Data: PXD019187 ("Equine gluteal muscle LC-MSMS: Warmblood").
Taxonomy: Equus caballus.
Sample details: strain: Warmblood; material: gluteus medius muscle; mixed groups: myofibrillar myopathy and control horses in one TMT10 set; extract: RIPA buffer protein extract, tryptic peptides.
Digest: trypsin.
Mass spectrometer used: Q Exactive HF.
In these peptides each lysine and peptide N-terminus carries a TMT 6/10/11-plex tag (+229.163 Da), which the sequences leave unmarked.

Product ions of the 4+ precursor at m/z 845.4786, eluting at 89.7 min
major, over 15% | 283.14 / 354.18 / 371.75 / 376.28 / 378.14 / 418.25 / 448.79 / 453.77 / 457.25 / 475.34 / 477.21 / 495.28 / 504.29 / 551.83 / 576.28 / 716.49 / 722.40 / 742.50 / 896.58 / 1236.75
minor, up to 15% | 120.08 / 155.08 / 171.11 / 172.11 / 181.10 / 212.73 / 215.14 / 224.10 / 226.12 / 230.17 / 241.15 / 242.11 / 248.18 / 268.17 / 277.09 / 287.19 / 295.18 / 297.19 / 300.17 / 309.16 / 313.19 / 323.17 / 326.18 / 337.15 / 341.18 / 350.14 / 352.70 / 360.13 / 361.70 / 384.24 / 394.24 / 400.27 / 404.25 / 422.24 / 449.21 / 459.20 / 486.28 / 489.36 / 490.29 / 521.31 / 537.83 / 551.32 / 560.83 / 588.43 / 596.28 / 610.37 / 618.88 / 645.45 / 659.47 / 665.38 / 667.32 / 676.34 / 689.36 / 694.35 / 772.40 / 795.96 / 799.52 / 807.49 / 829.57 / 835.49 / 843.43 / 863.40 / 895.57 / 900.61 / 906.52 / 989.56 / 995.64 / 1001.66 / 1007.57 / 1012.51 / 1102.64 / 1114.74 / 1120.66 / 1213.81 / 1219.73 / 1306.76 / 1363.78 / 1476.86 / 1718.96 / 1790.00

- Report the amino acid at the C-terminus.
  Lysine (K).

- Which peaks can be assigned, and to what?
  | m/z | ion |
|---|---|
| 376.28 | y1 |
| 475.34 | y2 |
| 588.43 | y3 |
| 645.45 | y4 |
| 742.50 | y5 |
| 371.75 | y5^2+ |
| 799.52 | y6 |
| 400.27 | y6^2+ |
| 896.58 | y7 |
| 448.79 | y7^2+ |
| 995.64 | y8 |
| 1236.75 | y11 |
| 618.88 | y11^2+ |
| 287.19 | b1 |
| 384.24 | b2 |
| 665.38 | b5 |
| 722.40 | b6 |
| 835.49 | b7 |
| 906.52 | b8 |
| 1007.57 | b9 |
| 1120.66 | b10 |
| 1219.73 | b11 |
| 1306.76 | b12 |
| 1363.78 | b13 |
| 1476.86 | b14 |
| 1718.96 | b18 |
| 1790.00 | b19 |
| 610.37 | y11-17^2+ |
| 989.56 | b9-18 |
| 1102.64 | b10-18 |
| 807.49 | a7 |
| 224.10 | internal PSG-18 |
| 226.12 | internal GAP |
| 242.11 | internal PSG |
| 268.17 | internal PGL |
| 283.14 | internal PGQ |
| 309.16 | internal PGPG |
| 341.18 | internal PGSV |
| 354.18 | internal APGQ |
| 422.24 | internal PGPGL |
| 521.31 | internal PGPGLV |
| 230.17 | cleaved tag |

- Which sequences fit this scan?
  GPPPSGIATLVSGIAGGGAPGQAPGSVPGPGLVK [99%]

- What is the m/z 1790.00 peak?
  m/z 1790.00 corresponds to b19, i.e. the first 19 residues (GPPPSGIATLVSGIAGGGA), charge 1+.

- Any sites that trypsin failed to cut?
  Missed cleavages: none.